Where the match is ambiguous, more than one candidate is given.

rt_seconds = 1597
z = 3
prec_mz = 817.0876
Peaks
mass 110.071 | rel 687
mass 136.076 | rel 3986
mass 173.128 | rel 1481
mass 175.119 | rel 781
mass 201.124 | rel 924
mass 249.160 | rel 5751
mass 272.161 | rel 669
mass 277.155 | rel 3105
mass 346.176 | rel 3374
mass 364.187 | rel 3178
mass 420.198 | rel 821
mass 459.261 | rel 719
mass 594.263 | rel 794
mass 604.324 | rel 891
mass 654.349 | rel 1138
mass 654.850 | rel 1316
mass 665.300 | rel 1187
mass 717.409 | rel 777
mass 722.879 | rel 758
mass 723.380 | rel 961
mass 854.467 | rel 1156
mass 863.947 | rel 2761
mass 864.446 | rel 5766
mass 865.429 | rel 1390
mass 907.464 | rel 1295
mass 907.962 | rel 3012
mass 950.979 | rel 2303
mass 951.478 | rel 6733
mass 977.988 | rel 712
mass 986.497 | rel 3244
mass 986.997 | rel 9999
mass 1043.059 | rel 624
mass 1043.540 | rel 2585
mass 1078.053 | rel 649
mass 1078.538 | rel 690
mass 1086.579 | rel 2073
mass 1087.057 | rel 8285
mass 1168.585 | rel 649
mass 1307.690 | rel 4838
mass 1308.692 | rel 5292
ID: LYSIASSPNAHPEEVHLCVGAVR
Assignment confidence: very likely
Modifications: none
Elemental formula: C107H169N31O33S
Error: +7.7 ppm
Matched intensity: 79%
Backbone bonds with an ion: 13 of 22
Precursor neutral mass: 2448.241 Da
Order not shown by the fragments: P8-A10, P12-V15, C18-V22
Matched peaks: {"986.997": "y19^2+", "1087.057": "y21^2+", "951.478": "y18^2+", "864.446": "y16^2+", "249.160": "a2", "1308.692": "y12", "136.076": "imm(Y)", "346.176": "b3-H2O", "986.497": "b10-H2O", "364.187": "b3", "277.155": "b2", "907.962": "y17^2+", "1043.540": "y20^2+", "173.128": "int SI-CO", "654.850": "y12^2+", "854.467": "y8", "723.380": "y13^2+", "201.124": "int SI", "604.324": "y6", "175.119": "y1", "717.409": "y7", "459.261": "b4-H2O", "977.988": "y19-H2O^2+", "1078.538": "y21-NH3^2+", "110.071": "imm(H)", "272.161": "int SIA", "1078.053": "y21-H2O^2+", "1168.585": "y22^2+"}

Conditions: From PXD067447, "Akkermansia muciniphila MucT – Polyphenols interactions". Source species: Akkermansia muciniphila ATCC BAA-835. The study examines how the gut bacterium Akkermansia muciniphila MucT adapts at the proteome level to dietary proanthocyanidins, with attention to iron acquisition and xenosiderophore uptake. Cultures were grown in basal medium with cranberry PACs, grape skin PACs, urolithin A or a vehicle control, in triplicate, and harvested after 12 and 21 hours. Experimental condition: strain: MucT (ATCC BAA-835); material: cells; medium: basal medium; treatment: vehicle control; time: 21 h. Cleaved with trypsin. Fragmentation was carried out by HCD, with Orbitrap Exploris 480 as the instrument.